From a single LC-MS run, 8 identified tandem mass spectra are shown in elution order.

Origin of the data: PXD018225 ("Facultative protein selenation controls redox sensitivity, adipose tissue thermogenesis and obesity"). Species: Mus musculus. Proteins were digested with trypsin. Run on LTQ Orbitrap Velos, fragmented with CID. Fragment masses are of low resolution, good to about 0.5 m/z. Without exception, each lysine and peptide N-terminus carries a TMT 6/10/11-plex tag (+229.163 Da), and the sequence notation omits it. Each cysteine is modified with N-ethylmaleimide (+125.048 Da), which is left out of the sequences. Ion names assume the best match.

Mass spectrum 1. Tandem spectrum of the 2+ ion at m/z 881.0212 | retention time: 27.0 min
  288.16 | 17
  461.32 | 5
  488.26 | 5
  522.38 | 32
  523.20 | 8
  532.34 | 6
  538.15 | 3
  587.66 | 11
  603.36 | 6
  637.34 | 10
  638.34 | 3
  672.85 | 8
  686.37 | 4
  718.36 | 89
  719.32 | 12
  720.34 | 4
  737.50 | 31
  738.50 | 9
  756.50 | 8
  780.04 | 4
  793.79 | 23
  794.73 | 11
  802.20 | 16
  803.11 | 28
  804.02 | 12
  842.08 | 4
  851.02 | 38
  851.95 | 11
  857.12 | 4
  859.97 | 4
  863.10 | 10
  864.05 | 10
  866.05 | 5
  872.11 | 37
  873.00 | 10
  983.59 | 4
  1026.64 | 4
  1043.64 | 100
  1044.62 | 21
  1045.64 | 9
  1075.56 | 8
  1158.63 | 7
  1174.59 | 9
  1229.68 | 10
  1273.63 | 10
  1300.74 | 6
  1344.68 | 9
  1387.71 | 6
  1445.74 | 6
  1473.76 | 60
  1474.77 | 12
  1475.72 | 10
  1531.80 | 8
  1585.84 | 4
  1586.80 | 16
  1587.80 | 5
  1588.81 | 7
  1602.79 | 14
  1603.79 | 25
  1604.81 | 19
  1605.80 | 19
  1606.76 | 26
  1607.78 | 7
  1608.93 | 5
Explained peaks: 288.16 = y2 +IR | 488.26 = y4 +AE | 686.37 = y6 +VV | 1043.64 = y7 +K | 522.38 = y7^2+ | 1158.63 = y8 +D | 1229.68 = y9 +A | 1300.74 = y10 +A | 1387.71 = y11 +S | 1474.77 = y12 +S | 461.32 = b3 +GSS | 532.34 = b4 +A | 603.36 = b5 +A | 718.36 = b6 +D | 1075.56 = b7 +K | 1174.59 = b8 +V | 1273.63 = b9 +V | 637.34 = b9^2+ | 1344.68 = b10 +A | 672.85 = b10^2+ | 1473.76 = b11 +E | 737.50 = b11^2+ | 1586.80 = b12 +I | 1026.64 = y7-NH3 | 1445.74 = a11 | 872.11 = parent-H2O^2+ | 719.32 = b6 M+1 | 1044.62 = y7 M+1 | 1475.72 = y12 M+1 | 1587.80 = b12 M+1
Best hit: GSSAADKVVAEIR, firm
Mass error: +4.6 ppm; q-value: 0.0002; Order not fixed by the main ion series: none

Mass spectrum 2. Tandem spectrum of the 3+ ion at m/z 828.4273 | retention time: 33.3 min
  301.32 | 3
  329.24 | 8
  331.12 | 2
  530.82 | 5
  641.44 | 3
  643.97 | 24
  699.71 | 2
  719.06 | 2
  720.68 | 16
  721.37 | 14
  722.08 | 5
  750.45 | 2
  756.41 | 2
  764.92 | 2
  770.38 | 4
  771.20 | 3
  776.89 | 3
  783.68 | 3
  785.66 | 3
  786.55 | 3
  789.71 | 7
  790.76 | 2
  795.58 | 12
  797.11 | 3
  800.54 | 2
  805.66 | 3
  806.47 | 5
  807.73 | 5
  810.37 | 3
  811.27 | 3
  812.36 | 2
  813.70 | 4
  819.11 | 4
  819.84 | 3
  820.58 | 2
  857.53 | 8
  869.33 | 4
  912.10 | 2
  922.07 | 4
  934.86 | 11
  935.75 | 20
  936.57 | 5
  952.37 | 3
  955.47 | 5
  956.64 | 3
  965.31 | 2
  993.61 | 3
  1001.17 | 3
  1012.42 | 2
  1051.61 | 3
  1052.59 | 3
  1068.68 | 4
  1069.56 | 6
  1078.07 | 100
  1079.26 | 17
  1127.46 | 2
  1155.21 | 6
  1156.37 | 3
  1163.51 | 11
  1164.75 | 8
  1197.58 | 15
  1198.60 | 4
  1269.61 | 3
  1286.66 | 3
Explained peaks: 331.12 = y2 +RR | 1286.66 = y11 | 643.97 = y11^2+ | 764.92 = y13^2+ +LE | 857.53 = y15^2+ +GQ | 922.07 = y16^2+ +E | 1001.17 = y18^2+ +SA | 1078.07 = y20^2+ +PG | 329.24 = b1 +V | 641.44 = b5 | 770.38 = b6 +E | 955.47 = b8 +GQ | 1068.68 = b9 +L | 1197.58 = b10 +E | 1155.21 = b20^2+ | 301.32 = a1 | 956.64 = b8 M+1 | 1198.60 = b10 M+1
Best hit: VPGSAEGQLEPETAAEEVERR, firm
Mass error: +4.0 ppm; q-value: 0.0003; Order not fixed by the main ion series: P2-G3, S4-A5, G7-Q8, P11-E19

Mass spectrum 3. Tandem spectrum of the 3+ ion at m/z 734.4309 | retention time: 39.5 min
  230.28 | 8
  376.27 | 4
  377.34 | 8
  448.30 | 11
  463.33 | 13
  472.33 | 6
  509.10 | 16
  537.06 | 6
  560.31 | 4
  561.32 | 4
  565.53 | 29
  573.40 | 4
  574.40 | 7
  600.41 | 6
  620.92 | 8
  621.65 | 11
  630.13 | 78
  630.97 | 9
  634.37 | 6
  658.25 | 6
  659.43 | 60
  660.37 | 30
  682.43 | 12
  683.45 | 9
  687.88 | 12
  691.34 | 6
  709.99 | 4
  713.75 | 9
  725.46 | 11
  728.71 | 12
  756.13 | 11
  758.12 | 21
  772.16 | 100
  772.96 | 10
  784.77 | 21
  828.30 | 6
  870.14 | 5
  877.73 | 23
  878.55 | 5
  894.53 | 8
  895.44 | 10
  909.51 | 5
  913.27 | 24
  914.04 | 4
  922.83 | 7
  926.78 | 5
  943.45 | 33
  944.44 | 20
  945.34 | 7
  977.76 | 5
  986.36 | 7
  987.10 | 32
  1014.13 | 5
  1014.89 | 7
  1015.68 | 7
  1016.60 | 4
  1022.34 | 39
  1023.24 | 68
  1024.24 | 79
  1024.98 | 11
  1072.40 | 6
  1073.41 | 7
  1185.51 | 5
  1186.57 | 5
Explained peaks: 376.27 = y1 +K | 463.33 = y2 +S | 659.43 = y4 +PV | 565.53 = y6^2+ +LK | 630.13 = y7^2+ +E | 687.88 = y8^2+ +D | 756.13 = y9^2+ +H | 784.77 = y10^2+ +G | 877.73 = y11^2+ +W | 913.27 = y12^2+ +A | 377.34 = b1 +F | 448.30 = b2 +A | 634.37 = b3 +W | 691.34 = b4 +G | 828.30 = b5 +H | 943.45 = b6 +D | 472.33 = b6^2+ | 1072.40 = b7 +E | 537.06 = b7^2+ | 1185.51 = b8 +L | 772.16 = b9^2+ +K | 870.14 = b11^2+ +PV | 509.10 = y5^2+ or b9-H2O^3+ | 728.71 = parent-H2O^3+ | 660.37 = y4 M+1 | 944.44 = b6 M+1
Best hit: FAWGHDELKPVSK, firm
Mass error: +4.3 ppm; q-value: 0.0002; Order not fixed by the main ion series: P10-V11

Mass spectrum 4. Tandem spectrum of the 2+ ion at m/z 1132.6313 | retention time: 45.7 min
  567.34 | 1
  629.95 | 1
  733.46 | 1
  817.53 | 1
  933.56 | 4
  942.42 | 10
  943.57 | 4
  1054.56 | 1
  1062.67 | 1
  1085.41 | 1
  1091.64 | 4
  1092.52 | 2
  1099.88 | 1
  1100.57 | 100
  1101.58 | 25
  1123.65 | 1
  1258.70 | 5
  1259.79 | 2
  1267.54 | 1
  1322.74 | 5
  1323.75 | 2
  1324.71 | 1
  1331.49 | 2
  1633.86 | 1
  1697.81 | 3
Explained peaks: 733.46 = y2 +KK | 933.56 = y4 +SI | 1062.67 = y5 +E | 1322.74 = y7 +M(+15.99)L | 1697.81 = y10 +PYD | 942.42 = b6 | 1331.49 = b9 +M(+15.99)LE | 943.57 = b6 M+1 | 1323.75 = y7 M+1
Best hit: SYSPYDM(+15.99)LESIKK, good
Mass error: +4.5 ppm; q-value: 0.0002; Order not fixed by the main ion series: S1-S3, P4-D6, M7-L8, S10-I11

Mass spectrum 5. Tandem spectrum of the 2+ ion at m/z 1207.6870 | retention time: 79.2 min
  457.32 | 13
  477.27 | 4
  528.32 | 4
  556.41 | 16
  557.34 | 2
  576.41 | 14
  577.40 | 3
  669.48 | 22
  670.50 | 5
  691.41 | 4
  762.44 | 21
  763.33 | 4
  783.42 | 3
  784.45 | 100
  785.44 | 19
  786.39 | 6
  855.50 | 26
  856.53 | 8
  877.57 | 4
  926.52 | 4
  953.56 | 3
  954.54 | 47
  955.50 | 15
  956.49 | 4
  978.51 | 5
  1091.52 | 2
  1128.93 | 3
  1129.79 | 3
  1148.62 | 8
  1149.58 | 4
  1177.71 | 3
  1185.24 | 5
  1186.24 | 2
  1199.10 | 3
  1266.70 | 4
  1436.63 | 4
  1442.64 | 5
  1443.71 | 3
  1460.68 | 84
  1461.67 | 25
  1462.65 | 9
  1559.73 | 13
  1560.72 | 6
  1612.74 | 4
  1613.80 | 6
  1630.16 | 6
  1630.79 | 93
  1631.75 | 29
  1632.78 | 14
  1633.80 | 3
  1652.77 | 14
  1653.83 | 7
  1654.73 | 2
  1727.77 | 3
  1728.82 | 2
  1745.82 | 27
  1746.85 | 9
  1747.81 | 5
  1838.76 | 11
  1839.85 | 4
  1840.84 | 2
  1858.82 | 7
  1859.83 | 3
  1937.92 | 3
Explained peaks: 477.27 = y2 +TK | 576.41 = y3 +V | 691.41 = y4 +D | 762.44 = y5 +A | 877.57 = y6 +D | 978.51 = y7 +T | 1091.52 = y8 +L | 1148.62 = y9 +G | 1460.68 = y12 +PTN | 1559.73 = y13 +V | 1630.79 = y14 +A | 1745.82 = y15 +D | 1858.82 = y16 +L | 457.32 = b2 +VQ | 556.41 = b3 +V | 669.48 = b4 +L | 784.45 = b5 +D | 855.50 = b6 +A | 954.54 = b7 +V | 1266.70 = b10 +PTN | 1436.63 = b12 +GL | 1652.77 = b14 +TD | 1838.76 = b16 +AD | 1937.92 = b17 +V | 1442.64 = y12-H2O | 1612.74 = y14-H2O | 1613.80 = y14-NH3 | 1727.77 = y15-H2O | 528.32 = a3 | 926.52 = a7 | 557.34 = b3 M+1 | 577.40 = y3 M+1 | 670.50 = b4 M+1 | 763.33 = y5 M+1 | 785.44 = b5 M+1 | 856.53 = b6 M+1 | 955.50 = b7 M+1 | 1149.58 = y9 M+1 | 1461.67 = y12 M+1 | 1560.72 = y13 M+1 | 1631.75 = y14 M+1 | 1653.83 = b14 M+1 | 1746.85 = y15 M+1 | 1839.85 = b16 M+1 | 1859.83 = y16 M+1
Best hit: VQVLDAVPTNGLTDADVTK, firm
Mass error: +5.2 ppm; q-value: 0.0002; Order not fixed by the main ion series: V1-Q2, P8-N10, T18-K19

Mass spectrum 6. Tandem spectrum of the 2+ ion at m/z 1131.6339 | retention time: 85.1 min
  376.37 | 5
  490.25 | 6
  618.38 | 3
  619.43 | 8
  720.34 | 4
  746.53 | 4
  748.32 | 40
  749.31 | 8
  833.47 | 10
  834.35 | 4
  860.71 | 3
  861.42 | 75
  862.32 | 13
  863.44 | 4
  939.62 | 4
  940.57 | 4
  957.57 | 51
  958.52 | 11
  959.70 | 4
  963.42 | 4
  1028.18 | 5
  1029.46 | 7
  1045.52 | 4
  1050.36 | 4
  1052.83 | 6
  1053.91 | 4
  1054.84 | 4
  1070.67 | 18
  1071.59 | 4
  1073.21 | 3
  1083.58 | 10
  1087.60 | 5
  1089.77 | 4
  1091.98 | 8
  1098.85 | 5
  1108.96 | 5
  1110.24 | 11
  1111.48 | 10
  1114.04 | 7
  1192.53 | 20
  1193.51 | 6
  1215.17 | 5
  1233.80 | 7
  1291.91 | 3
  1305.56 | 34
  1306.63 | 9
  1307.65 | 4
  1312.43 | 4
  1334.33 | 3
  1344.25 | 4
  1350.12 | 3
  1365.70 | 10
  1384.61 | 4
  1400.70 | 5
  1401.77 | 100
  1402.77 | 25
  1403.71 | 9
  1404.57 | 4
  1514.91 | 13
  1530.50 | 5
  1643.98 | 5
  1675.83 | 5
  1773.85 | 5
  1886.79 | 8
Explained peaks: 376.37 = y1 +K | 746.53 = y5 | 957.57 = y7 +PN | 1070.67 = y8 +L | 1233.80 = y9 +Y | 1401.77 = y11 +PA | 1514.91 = y12 +I | 1643.98 = y13 +E | 490.25 = b2 +EM | 619.43 = b3 +E | 748.32 = b4 +E | 861.42 = b5 +I | 1029.46 = b7 +PA | 1192.53 = b8 +Y | 1305.56 = b9 +L | 1773.85 = b14 | 939.62 = y7-H2O | 1384.61 = b10-H2O | 720.34 = a4 | 833.47 = a5 | 749.31 = b4 M+1 | 862.32 = b5 M+1 | 1071.59 = y8 M+1 | 1193.51 = b8 M+1 | 1306.63 = b9 M+1
Best hit: EMEEIPAYLPNGTVLK, firm
Mass error: +6.6 ppm; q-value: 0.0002; Order not fixed by the main ion series: E1-M2, P6-A7, P10-N11, G12-V14

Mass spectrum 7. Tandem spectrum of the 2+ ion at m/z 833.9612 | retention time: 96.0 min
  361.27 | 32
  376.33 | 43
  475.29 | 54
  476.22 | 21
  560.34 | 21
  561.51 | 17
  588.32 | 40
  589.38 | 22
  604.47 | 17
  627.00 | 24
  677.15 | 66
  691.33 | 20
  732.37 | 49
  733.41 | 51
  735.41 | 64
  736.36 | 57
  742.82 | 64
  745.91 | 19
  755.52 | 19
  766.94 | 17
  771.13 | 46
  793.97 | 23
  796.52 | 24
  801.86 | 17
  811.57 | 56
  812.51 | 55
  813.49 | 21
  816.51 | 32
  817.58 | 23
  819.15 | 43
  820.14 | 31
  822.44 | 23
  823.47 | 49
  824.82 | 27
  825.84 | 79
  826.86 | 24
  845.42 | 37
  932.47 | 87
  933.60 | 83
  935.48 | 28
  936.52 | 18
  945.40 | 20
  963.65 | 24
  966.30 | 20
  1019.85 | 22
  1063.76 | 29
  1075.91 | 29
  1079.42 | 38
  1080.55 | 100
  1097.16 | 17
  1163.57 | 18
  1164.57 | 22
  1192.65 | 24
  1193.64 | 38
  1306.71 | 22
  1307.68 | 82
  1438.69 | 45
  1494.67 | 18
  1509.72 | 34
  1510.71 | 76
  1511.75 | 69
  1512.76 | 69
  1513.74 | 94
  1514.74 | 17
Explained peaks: 376.33 = y1 +K | 732.37 = y3 +CQ | 845.42 = y4 +L | 932.47 = y5 +S | 1079.42 = y6 +F | 1192.65 = y7 +L | 1306.71 = y8 +N | 361.27 = b1 +M | 475.29 = b2 +N | 588.32 = b3 +L | 735.41 = b4 +F | 822.44 = b5 +S | 935.48 = b6 +L | 1163.57 = b7 +C | 560.34 = a3 | 824.82 = parent-H2O^2+ | 476.22 = b2 M+1 | 936.52 = b6 M+1
Best hit: MNLFSLCQK, firm
Mass error: +5.4 ppm; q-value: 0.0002; Order not fixed by the main ion series: none

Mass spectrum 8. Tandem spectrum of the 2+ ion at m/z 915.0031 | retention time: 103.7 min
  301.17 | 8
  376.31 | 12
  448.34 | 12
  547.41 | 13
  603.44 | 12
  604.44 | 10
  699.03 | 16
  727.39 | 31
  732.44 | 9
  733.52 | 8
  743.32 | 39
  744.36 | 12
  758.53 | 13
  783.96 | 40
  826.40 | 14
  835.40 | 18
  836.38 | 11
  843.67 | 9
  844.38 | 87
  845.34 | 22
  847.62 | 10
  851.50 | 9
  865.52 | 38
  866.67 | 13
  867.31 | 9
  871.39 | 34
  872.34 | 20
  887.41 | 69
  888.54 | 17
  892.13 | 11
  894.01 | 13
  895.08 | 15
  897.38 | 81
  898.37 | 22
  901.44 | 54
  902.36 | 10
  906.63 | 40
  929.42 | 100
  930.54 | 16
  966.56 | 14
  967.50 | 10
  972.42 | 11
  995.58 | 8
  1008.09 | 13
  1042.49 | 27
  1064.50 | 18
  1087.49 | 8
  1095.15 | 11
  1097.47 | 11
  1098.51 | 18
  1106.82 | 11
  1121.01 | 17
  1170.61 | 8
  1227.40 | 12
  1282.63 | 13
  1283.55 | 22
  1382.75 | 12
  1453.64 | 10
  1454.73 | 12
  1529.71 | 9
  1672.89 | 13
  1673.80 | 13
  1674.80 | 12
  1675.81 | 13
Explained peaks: 376.31 = y1 +K | 603.44 = y3 +LN | 835.40 = y5 +TM | 966.56 = y6 +M | 1097.47 = y7 +M | 1282.63 = y9 +GQ | 301.17 = b1 +A | 448.34 = b2 +F | 547.41 = b3 +V | 732.44 = b5 +GQ | 1453.64 = b11 | 836.38 = y5 M+1 | 967.50 = y6 M+1
Best hit: AFVGQMMTMLNK, good
Mass error: +5.5 ppm; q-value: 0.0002; Order not fixed by the main ion series: G4-Q5, T8-M9, L10-N11